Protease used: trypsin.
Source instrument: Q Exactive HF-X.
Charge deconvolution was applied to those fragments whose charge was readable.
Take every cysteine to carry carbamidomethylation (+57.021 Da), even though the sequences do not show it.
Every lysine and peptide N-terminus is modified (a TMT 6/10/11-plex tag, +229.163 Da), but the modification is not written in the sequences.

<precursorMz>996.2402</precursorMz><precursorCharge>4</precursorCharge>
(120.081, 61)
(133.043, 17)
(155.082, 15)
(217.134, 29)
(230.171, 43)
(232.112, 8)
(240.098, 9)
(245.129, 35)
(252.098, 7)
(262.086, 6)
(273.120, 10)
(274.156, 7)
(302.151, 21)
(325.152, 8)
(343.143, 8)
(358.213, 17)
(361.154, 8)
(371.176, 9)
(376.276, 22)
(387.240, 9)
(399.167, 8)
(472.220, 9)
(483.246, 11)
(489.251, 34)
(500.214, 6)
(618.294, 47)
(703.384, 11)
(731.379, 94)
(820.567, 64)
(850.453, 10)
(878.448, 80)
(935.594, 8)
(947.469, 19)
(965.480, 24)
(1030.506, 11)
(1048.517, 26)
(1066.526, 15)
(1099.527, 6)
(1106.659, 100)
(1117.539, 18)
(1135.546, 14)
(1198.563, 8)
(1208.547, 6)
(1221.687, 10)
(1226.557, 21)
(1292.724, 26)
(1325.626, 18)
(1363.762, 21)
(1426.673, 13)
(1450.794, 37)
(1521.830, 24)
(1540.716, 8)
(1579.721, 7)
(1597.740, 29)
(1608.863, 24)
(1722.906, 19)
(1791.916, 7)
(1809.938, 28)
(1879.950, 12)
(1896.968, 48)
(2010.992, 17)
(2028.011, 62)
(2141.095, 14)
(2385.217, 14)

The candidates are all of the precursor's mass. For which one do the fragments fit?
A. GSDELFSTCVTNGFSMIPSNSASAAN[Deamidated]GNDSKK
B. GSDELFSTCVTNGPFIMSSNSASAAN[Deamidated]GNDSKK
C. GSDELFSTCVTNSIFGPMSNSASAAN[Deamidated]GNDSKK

B fits best. Matched b and y ions per candidate: 24 for A, 27 for B and 22 for C.

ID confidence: 0.99
Peaks accounted for:
mz,ion
120.081,imm F
133.043,imm C(cam)
155.082,int. GP
217.134,int. PF-CO
230.171,intact tag
245.129,int. PF
262.086,int. TC
273.120,int. TNG
302.151,int. GPF
343.143,int. TCV-H2O
358.213,int. PFI
361.154,int. TCV
376.276,y1
489.251,b3
618.294,b4
703.384,a5
731.379,b5
820.567,y3
850.453,a6
878.448,b6
935.594,y4
947.469,b7-H2O
965.480,b7
1048.517,b8-H2O
1066.526,b8
1106.659,y6
1198.563,a9
1208.547,b9-H2O
1221.687,y7
1226.557,b9
1292.724,y8
1325.626,b10
1363.762,y9
1426.673,b11
1450.794,y10
1521.830,y11
1540.716,b12
1579.721,b13-H2O
1597.740,b13
1608.863,y12
1722.906,y13
1791.916,y14-H2O
1809.938,y14
1879.950,y15-NH3
1896.968,y15
2010.992,y16-NH3
2028.011,y16
2141.095,y17
2385.217,y19